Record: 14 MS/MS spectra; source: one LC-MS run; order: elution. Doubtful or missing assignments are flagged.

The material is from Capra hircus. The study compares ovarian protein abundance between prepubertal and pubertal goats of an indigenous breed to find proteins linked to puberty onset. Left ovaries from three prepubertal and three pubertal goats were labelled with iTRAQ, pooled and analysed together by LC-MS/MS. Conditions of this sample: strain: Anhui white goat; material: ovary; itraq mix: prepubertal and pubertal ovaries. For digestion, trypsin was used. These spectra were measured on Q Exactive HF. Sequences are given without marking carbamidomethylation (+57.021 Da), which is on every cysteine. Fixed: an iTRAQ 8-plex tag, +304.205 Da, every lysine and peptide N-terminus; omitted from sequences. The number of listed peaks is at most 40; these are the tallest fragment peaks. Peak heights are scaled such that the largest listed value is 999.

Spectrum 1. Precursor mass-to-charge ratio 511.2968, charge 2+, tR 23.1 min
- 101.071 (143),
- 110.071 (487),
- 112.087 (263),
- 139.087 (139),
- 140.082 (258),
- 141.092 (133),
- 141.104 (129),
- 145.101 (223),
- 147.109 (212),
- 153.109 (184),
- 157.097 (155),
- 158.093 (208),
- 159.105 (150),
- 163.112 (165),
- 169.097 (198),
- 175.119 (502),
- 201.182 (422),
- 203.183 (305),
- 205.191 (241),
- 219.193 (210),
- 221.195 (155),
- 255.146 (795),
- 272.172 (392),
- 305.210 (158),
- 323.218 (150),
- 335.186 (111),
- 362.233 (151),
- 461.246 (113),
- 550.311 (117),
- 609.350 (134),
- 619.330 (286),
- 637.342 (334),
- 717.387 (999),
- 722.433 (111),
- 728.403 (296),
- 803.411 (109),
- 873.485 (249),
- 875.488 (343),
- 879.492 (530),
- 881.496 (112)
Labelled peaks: 175.119 is y1 | 272.172 is y2 | 550.311 is b3 | 637.342 is b4 | 158.093 is y1-NH3 | 255.146 is y2-NH3 | 619.330 is b4-H2O | 609.350 is a4 | 112.087 is R-NH3 immonium
Interpretation: SASSLPR
Posterior probability: 0.80
Neutral mass: 1020.579 Da

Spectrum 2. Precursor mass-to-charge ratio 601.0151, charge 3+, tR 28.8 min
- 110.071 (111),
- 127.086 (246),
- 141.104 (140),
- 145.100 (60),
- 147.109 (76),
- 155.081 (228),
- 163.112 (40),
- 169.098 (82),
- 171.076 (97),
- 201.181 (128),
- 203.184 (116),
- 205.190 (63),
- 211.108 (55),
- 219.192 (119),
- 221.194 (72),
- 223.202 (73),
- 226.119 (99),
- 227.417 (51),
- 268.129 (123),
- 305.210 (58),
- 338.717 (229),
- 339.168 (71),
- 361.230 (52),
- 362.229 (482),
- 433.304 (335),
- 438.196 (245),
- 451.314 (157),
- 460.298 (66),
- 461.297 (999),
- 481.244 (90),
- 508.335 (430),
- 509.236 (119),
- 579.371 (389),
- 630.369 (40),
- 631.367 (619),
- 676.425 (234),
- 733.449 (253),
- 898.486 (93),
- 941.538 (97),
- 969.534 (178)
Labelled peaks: nothing assigned
Interpretation: unidentified
Neutral mass: 1800.023 Da

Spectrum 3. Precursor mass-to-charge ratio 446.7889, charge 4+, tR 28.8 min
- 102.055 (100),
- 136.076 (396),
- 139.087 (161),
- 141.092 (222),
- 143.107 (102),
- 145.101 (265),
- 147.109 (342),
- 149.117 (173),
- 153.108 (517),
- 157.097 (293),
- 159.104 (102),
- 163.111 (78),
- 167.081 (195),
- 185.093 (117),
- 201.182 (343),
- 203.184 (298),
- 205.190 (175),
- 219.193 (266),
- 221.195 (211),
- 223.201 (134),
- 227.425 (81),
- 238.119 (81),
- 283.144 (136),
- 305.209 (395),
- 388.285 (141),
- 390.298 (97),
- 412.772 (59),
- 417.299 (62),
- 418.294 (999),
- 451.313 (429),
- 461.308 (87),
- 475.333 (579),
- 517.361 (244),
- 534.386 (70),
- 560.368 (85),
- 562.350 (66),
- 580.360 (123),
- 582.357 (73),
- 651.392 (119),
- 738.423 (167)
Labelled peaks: 451.313 is y1 | 580.360 is y2 | 651.392 is y3 | 738.423 is y4 | 418.294 is b1 | 517.361 is b2 | 475.333 is b3++ | 562.350 is y2-H2O | 390.298 is a1 | 102.055 is E immonium | 305.209 is intact tag
Interpretation: LVKPSAEK
Posterior probability: 0.99
Modifications: only the fixed ones
Theoretical neutral mass: 1783.1335 Da
Neutral mass: 1783.126 Da
Order not fixed by the main ion series: none

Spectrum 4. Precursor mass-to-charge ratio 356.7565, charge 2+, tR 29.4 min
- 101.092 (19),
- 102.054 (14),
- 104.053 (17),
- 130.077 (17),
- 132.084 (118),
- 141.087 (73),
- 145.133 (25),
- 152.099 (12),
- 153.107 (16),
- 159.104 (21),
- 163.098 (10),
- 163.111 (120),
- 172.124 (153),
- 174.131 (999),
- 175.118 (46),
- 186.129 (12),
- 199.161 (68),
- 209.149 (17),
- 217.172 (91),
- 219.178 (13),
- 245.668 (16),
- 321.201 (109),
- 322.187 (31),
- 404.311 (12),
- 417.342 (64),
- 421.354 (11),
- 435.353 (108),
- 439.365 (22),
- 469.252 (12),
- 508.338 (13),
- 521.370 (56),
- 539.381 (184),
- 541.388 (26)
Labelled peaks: nothing assigned
Interpretation: unknown
Neutral mass: 711.498 Da

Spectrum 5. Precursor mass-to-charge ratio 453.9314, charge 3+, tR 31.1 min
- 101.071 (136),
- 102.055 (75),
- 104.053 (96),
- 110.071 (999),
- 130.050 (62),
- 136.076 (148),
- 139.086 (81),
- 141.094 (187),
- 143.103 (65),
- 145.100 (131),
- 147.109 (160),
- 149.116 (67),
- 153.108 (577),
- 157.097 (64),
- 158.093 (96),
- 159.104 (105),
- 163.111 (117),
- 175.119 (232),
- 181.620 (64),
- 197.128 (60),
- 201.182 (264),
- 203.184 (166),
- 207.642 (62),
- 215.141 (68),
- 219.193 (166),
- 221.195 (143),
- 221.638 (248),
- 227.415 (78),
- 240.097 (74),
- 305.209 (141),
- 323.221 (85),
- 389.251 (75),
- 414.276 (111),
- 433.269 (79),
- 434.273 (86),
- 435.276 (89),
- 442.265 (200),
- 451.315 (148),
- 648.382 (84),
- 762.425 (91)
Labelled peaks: nothing assigned
Interpretation: unidentified
Neutral mass: 1358.772 Da

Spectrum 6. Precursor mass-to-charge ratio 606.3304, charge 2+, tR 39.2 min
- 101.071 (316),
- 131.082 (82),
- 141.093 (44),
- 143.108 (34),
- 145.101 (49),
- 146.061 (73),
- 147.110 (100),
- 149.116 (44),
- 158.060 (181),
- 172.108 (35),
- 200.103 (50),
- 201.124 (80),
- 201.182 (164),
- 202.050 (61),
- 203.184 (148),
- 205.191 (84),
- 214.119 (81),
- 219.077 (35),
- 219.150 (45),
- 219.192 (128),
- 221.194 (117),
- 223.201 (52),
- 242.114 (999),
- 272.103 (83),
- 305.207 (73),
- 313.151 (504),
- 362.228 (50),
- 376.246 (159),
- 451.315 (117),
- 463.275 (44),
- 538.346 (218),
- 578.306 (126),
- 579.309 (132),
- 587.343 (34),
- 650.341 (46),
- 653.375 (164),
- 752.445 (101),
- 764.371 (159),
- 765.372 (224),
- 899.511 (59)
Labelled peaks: nothing assigned
Interpretation: none found
Neutral mass: 1210.646 Da

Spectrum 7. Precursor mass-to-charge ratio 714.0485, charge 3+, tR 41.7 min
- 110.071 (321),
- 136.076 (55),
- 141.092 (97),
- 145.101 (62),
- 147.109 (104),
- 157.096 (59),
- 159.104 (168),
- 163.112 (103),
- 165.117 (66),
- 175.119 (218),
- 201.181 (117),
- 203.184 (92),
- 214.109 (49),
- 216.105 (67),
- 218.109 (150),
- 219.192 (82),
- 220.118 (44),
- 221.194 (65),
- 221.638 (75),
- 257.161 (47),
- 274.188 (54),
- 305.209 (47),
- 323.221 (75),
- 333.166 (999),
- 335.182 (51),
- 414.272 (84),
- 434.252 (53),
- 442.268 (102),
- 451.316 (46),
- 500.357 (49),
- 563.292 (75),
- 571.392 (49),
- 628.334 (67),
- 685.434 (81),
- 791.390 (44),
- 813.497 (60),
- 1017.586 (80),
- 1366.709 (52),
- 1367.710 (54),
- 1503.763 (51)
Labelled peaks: nothing assigned
Interpretation: unknown
Neutral mass: 2139.124 Da

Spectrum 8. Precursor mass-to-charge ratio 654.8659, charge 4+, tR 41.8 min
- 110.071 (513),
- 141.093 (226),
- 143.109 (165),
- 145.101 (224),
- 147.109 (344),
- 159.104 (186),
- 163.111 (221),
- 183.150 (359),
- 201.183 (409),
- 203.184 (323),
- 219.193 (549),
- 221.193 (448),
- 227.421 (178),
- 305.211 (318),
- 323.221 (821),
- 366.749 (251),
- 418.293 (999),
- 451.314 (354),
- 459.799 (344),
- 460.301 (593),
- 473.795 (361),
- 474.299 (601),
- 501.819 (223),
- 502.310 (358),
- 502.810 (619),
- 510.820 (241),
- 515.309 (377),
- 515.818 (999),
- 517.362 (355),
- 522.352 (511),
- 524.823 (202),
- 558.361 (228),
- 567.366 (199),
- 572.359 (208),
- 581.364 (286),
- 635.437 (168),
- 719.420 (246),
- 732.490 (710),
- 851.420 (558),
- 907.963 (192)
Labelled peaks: nothing assigned
Interpretation: not identified
Neutral mass: 2615.434 Da

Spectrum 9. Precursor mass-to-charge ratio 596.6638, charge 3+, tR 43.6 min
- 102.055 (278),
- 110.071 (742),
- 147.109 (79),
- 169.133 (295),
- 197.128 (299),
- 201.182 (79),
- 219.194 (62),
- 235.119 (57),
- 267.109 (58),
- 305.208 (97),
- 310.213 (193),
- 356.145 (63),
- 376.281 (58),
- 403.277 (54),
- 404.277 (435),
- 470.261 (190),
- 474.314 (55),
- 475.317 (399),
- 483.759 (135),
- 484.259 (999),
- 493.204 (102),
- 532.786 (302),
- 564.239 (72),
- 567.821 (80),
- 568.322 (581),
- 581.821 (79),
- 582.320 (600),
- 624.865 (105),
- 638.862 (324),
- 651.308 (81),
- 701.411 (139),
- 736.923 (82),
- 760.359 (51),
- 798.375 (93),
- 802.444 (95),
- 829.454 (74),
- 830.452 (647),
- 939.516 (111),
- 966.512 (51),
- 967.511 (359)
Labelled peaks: nothing assigned
Interpretation: unknown
Neutral mass: 1786.970 Da

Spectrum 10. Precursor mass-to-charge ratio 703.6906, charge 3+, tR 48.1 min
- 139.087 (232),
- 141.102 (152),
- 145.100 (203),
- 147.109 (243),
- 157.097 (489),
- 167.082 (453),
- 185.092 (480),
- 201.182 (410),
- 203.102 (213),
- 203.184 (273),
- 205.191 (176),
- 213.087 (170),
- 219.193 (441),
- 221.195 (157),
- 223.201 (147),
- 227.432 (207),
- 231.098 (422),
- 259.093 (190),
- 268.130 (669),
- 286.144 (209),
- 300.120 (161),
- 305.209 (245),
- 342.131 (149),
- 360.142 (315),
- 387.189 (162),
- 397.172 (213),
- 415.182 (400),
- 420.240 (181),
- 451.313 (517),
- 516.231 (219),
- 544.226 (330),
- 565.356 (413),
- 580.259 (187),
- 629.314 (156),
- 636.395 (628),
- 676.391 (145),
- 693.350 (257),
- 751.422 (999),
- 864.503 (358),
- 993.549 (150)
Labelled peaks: nothing assigned
Interpretation: no reliable match
Neutral mass: 2108.050 Da

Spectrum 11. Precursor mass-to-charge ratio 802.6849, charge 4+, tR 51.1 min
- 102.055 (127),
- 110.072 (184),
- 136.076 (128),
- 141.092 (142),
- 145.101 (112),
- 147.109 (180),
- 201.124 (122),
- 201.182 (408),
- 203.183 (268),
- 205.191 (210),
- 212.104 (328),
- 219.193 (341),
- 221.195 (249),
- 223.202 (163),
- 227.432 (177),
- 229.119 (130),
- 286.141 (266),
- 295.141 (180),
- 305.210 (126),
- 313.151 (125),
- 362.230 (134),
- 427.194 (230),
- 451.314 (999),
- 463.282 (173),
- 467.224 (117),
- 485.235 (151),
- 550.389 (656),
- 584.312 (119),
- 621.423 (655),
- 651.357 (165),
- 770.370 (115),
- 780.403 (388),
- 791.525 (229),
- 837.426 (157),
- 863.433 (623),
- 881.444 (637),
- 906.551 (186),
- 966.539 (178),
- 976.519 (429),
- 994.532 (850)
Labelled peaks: 451.314 is y1 | 550.389 is y2 | 621.423 is y3 | 791.525 is y5 | 362.230 is b1 | 463.282 is b2 | 651.357 is b4 | 780.403 is b5 | 881.444 is b6 | 994.532 is b7 | 863.433 is b6-H2O | 976.519 is b7-H2O | 966.539 is a7 | 201.124 is internal DL-CO | 212.104 is internal PN | 229.119 is internal DL | 286.141 is internal VAD | 295.141 is internal PNT-H2O | 313.151 is internal PNT | 427.194 is internal PNTN | 485.235 is internal PSGGSV | 102.055 is E immonium | 305.210 is intact tag
Interpretation: GTSTETIPNTNPSGGSVVADLNGLAVK
Posterior probability: 0.90
Modifications: only the fixed ones
Theoretical neutral mass: 3206.7244 Da
Neutral mass: 3206.710 Da
Order not fixed by the main ion series: S3-T4, P8-N22, G23-L24

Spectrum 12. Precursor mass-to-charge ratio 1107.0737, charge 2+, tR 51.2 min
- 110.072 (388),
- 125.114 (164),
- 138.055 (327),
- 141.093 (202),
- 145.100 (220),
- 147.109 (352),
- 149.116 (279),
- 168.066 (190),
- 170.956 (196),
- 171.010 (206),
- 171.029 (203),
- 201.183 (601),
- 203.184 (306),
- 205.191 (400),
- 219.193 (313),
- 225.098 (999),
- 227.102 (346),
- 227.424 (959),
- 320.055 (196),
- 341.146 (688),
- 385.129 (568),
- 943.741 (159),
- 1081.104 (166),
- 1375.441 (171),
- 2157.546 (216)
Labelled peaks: nothing assigned
Interpretation: unidentified
Neutral mass: 2212.133 Da

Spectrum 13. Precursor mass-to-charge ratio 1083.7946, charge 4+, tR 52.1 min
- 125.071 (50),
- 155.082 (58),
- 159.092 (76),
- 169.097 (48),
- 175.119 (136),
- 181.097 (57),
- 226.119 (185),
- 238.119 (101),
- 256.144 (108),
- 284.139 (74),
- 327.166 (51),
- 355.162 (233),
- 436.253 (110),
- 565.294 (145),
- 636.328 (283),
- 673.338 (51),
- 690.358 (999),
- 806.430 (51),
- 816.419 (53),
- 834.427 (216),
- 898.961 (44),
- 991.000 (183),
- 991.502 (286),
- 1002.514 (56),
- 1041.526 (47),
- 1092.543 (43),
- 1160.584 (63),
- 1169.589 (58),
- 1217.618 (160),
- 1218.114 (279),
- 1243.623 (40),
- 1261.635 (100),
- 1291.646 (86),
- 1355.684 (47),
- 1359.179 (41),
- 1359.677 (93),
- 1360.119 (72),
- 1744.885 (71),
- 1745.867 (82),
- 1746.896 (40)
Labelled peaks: 175.119 is y1 | 690.358 is y6 | 1355.684 is y12 | 898.961 is y16++ | 991.000 is y18++ | 1041.526 is y19++ | 1217.618 is y23++ | 1359.179 is y25++ | 436.253 is b1 | 565.294 is b2 | 636.328 is b3 | 834.427 is b5 | 1002.514 is b7 | 1160.584 is b9 | 1261.635 is b10 | 673.338 is y6-NH3 | 816.419 is b5-H2O | 1243.623 is b10-H2O | 155.082 is internal PG | 169.097 is internal AP | 226.119 is internal PQ | 256.144 is internal PW-CO | 284.139 is internal PW | 327.166 is internal TPQ | 355.162 is internal PQE | 159.092 is W immonium | 991.502 is y18++ M+1 | 1218.114 is y23++ M+1 | 1359.677 is y25++ M+1
Interpretation: MEAPTPASATPQEPWPGPTTPSPTSRPPWAVDPAFAER
Posterior probability: 0.90
Modifications: only the fixed ones
Theoretical neutral mass: 4331.1264 Da
Neutral mass: 4331.149 Da
Order not fixed by the main ion series: P4-T5, P6-A7, S8-A9, P11-E13, P14-W15, P16-T19, P21-S22, P23-R26, P27-D32, P33-E37

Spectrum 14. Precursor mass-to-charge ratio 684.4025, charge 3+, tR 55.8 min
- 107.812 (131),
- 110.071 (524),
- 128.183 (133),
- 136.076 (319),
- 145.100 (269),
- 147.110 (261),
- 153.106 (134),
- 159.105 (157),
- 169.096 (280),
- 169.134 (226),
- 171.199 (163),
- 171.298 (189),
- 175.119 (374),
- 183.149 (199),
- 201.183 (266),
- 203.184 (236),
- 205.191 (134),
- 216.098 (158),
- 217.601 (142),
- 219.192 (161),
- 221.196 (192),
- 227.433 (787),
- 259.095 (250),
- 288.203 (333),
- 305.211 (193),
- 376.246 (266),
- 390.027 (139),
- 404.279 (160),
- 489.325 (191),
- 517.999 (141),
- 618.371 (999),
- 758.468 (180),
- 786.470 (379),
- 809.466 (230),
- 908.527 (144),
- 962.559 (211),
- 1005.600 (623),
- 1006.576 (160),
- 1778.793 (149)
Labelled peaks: 175.119 is y1 | 288.203 is y2 | 809.466 is y7 | 908.527 is y8 | 1005.600 is y9 | 376.246 is b1 | 489.325 is b2 | 618.371 is b3 | 786.470 is b5 | 758.468 is a5 | 110.071 is H immonium | 305.211 is intact tag
Interpretation: ALEPAFLPVAELHALR
Posterior probability: 0.98
Modifications: only the fixed ones
Theoretical neutral mass: 2050.1882 Da
Neutral mass: 2050.186 Da
Order not fixed by the main ion series: P4-A5, F6-L7, A10-A14